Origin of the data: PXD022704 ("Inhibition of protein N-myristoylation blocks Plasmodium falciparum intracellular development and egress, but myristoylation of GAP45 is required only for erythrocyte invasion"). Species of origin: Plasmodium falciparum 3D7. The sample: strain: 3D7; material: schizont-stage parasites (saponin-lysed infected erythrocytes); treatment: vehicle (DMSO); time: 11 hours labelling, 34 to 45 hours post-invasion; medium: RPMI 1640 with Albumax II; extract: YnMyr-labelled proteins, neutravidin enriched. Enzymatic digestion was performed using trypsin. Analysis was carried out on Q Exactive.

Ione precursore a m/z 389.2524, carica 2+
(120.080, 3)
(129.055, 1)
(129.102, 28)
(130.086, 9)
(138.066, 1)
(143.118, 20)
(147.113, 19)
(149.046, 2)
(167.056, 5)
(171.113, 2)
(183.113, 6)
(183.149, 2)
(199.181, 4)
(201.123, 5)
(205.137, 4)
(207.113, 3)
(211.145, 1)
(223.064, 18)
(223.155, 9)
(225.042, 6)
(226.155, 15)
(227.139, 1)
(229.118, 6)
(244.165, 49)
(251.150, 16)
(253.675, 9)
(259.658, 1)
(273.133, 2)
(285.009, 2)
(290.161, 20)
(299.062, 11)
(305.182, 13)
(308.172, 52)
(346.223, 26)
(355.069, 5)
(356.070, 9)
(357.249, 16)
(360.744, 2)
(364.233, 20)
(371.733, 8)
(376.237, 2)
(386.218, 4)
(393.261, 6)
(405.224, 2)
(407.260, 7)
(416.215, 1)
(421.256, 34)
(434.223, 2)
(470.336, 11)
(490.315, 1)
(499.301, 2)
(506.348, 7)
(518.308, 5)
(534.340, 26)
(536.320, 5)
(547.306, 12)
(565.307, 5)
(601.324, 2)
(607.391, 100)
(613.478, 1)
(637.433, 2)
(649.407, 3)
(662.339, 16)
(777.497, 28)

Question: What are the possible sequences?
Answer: GLHILPK
Match confidence: 99%

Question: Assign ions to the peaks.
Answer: {"129.102": "y1-H2O", "130.086": "y1-NH3", "143.118": "a2", "147.113": "y1", "171.113": "b2", "183.149": "internal LP-CO", "211.145": "internal LP", "223.155": "internal LH-CO", "226.155": "y2-H2O", "227.139": "y2-NH3", "244.165": "y2", "251.150": "internal LH", "290.161": "b3-H2O", "308.172": "b3", "357.249": "y3", "360.744": "y6^2", "364.233": "internal LHI", "393.261": "a4", "421.256": "b4", "470.336": "y4", "506.348": "a5", "534.340": "b5", "607.391": "y5", "777.497": "p"}

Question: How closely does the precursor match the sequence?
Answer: Error in ppm: -0.8 (calculated m/z 389.2527).

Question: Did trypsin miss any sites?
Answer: None.

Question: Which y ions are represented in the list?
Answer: y1, y2, y3, y4, y5 and y6.